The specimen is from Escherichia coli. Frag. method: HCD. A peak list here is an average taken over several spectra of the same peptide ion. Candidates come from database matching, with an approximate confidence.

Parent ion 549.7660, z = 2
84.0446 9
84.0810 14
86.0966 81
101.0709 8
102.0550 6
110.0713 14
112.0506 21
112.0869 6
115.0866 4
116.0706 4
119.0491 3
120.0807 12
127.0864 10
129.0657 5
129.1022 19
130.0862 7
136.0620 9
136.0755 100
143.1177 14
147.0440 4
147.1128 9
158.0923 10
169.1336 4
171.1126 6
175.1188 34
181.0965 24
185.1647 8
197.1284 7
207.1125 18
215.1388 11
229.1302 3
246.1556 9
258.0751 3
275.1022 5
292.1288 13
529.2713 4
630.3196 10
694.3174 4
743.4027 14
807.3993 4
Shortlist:
* YQLTAM[+15.9949]EAR [99%]
Chemical formula: C46H75N13O16S | Monoisotopic mass: 1097.5175 Da | Matched intensity: 61% | Bond coverage: 4 of 8
Fragment ions: 136.0755 = Y immonium, 86.0966 = L/I immonium, 175.1188 = y1, 743.4027 = y7-64, 292.1288 = b2, 215.1388 = int(LT), 630.3196 = y6-64, 158.0923 = y1-17, 84.0446 = E-18 immonium, 246.1556 = y2, 101.0709 = Q immonium, 197.1284 = int(LT-18), 112.0869 = R-17 immonium, 102.0550 = E immonium, 275.1022 = b2-17, 529.2713 = y5-64, 694.3174 = y6, 807.3993 = y7, 229.1302 = y2-17